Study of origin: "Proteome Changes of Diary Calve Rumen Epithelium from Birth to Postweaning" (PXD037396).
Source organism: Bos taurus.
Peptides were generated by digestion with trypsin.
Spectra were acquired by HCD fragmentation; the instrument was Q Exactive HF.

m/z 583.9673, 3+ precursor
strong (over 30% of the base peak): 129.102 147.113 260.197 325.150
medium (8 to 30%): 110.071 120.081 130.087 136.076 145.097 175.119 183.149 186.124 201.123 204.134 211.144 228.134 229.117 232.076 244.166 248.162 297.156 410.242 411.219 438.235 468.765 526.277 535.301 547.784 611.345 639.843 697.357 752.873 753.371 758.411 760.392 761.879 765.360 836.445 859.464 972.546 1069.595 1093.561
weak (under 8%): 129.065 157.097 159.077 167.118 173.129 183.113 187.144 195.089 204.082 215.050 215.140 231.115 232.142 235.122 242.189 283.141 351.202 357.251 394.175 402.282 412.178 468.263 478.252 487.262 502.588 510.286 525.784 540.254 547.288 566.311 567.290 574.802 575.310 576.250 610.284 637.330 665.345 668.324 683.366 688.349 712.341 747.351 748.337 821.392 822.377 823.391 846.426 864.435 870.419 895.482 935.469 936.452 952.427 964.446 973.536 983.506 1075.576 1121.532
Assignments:
mz,ion
147.113,y1
248.162,y2
411.219,y3
510.286,y4
611.345,y5
758.411,y6
895.482,y7
1093.561,y9
547.288,y9++
639.843,y11++
697.357,y12++
761.879,y13++
129.065,b2
228.134,b3
129.102,y1-H2O
130.087,y1-NH3
1075.576,y9-H2O
688.349,y12-H2O++
752.873,y13-H2O++
753.371,y13-NH3++
1121.532,b11-H2O
110.071,imm H
120.081,imm F
136.076,imm Y
547.784,y9++ M+1
Match: AGVEN[+0.9840]GKPTHFTVYTK (prob. 99%)
Modifications: deamidation on N5 | Mass error: +3.8 ppm | Matched intensity: 34% | Bond coverage: 12 of 15 | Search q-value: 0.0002 | Protein match: Filamin B (FLNB, E1BKX7) | Position in protein: 858-873